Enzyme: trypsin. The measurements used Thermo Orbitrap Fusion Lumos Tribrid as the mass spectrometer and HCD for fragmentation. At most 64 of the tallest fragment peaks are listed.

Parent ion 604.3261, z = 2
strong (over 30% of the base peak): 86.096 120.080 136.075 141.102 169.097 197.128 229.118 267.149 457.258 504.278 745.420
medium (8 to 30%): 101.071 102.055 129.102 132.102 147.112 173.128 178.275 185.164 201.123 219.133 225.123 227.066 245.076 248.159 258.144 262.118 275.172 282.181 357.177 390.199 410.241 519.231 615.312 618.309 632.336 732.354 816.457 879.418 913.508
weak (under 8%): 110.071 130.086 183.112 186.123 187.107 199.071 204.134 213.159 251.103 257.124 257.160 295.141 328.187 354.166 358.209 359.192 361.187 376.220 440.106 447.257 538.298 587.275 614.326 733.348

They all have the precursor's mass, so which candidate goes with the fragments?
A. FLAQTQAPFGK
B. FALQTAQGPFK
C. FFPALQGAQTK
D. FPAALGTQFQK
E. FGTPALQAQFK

(C)
b and y ions matched: 2 for A, 2 for B, 11 for C, 2 for D and 1 for E.

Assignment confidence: 99%
Marked peaks: 147.112 (y1); 248.159 (y2); 376.220 (y3); 447.257 (y4); 504.278 (y5); 632.336 (y6); 745.420 (y7); 816.457 (y8); 913.508 (y9); 457.258 (y9^2); 295.141 (b2); 129.102 (y1-H2O); 130.086 (y1-NH3); 358.209 (y3-H2O); 359.192 (y3-NH3); 614.326 (y6-H2O); 615.312 (y6-NH3); 267.149 (a2); 141.102 (int. PA-CO); 169.097 (int. PA); 257.124 (int. QGA); 282.181 (int. PAL); 410.241 (int. PALQ); 538.298 (int. PALQGA); 86.096 (imm(L/I)); 101.071 (imm(Q)); 120.080 (imm(F))